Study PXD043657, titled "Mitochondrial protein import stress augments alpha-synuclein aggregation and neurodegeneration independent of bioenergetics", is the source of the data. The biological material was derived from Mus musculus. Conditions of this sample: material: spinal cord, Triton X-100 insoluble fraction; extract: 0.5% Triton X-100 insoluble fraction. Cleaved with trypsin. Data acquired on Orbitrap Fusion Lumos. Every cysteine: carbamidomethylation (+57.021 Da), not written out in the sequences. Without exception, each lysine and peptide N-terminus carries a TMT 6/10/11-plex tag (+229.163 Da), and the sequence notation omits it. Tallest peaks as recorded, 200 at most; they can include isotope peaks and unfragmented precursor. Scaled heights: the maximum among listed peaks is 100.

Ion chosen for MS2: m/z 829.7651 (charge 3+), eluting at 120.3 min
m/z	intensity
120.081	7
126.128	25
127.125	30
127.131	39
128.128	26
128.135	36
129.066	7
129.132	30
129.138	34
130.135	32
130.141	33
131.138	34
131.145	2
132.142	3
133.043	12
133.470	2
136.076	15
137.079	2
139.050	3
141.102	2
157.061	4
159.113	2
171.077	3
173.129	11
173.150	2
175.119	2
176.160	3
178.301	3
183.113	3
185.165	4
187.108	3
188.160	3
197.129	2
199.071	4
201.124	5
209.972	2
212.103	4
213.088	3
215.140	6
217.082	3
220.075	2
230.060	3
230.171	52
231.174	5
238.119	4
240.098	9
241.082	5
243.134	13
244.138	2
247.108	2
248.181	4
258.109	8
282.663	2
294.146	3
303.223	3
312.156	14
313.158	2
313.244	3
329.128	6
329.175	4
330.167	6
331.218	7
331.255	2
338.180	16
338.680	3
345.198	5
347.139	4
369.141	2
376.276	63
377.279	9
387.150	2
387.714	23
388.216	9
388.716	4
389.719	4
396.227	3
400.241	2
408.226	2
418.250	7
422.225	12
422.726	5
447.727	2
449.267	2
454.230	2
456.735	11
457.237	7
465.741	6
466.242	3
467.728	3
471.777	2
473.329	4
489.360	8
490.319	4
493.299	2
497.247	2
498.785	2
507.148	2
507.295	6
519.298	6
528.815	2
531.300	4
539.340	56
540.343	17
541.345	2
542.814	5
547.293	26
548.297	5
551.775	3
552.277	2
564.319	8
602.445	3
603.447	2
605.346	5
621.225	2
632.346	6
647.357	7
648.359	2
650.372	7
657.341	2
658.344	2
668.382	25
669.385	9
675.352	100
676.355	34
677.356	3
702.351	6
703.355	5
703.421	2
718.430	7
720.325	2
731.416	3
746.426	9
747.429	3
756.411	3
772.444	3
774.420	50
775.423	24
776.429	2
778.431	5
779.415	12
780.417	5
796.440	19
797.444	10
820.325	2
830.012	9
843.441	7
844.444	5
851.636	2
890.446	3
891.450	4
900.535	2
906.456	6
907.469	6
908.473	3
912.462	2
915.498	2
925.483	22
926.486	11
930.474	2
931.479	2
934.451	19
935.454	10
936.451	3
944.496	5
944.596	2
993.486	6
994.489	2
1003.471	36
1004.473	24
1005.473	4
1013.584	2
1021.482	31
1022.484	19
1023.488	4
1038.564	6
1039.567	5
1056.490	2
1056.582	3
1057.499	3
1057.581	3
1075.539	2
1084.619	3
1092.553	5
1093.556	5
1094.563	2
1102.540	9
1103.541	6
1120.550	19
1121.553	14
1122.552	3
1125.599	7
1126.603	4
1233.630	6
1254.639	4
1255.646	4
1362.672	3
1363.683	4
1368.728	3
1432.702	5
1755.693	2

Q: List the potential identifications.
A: TSEQVCSVLESLEQEYK, probability 0.99

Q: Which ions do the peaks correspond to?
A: 376.276 y1; 539.340 y2; 668.382 y3; 796.440 y4; 925.483 y5; 1038.564 y6; 1125.599 y7; 1254.639 y8; 331.218 b1; 418.250 b2; 547.293 b3; 675.352 b4; 774.420 b5; 934.451 b6; 1021.482 b7; 1120.550 b8; 1233.630 b9; 1362.672 b10; 650.372 y3-H2O; 778.431 y4-H2O; 779.415 y4-NH3; 389.719 y4-H2O++; 907.469 y5-H2O; 400.241 b2-H2O; 657.341 b4-H2O; 756.411 b5-H2O; 1003.471 b7-H2O; 1102.540 b8-H2O; 303.223 a1; 519.298 a3; 647.357 a4; 746.426 a5; 906.456 a6; 993.486 a7; 1092.553 a8; 159.113 internal-SV-CO; 173.129 internal-SL-CO; 183.113 internal-SL-H2O; 187.108 internal-SV; 199.071 internal-SE-H2O; 201.124 internal-SL; 215.140 internal-LE-CO; 217.082 internal-SE; 240.098 internal-EQ-H2O; 243.134 internal-LE; 258.109 internal-EQ; 312.156 internal-LES-H2O; 329.128 internal-VCS-H2O; 330.167 internal-LES; 347.139 internal-VCS; 369.141 internal-EQE-H2O; 387.150 internal-EQE; 133.043 immonium C(cam); 136.076 immonium Y; 230.171 cleaved tag; 126.128 tag reporter; 127.125 tag reporter; 127.131 tag reporter; 128.128 tag reporter; 128.135 tag reporter; 129.132 tag reporter; 129.138 tag reporter; 130.135 tag reporter; 130.141 tag reporter; 131.138 tag reporter; 131.145 tag reporter; 132.142 tag reporter isotope; 137.079 immonium Y isotope; 231.174 cleaved tag isotope; 244.138 internal-LE isotope; 313.158 internal-LES-H2O isotope; 377.279 y1 isotope; 540.343 y2 isotope; 541.345 y2 2nd isotope; 548.297 b3 isotope; 648.359 a4 isotope; 669.385 y3 isotope; 676.355 b4 isotope; 677.356 b4 2nd isotope; 747.429 a5 isotope; 775.423 b5 isotope; 776.429 b5 2nd isotope; 780.417 y4-NH3 isotope; 797.444 y4 isotope; 908.473 y5-H2O isotope; 926.486 y5 isotope; 935.454 b6 isotope; 936.451 b6 2nd isotope; 994.489 a7 isotope; 1004.473 b7-H2O isotope; 1005.473 b7-H2O 2nd isotope; 1022.484 b7 isotope; 1023.488 b7 2nd isotope; 1039.567 y6 isotope; 1093.556 a8 isotope; 1094.563 a8 2nd isotope; 1103.541 b8-H2O isotope; 1121.553 b8 isotope; 1122.552 b8 2nd isotope; 1126.603 y7 isotope; 1255.646 y8 isotope; 1363.683 b10 isotope

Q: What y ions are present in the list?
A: y1, y2, y3, y4, y5, y6, y7 and y8.

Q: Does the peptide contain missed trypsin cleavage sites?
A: There are none.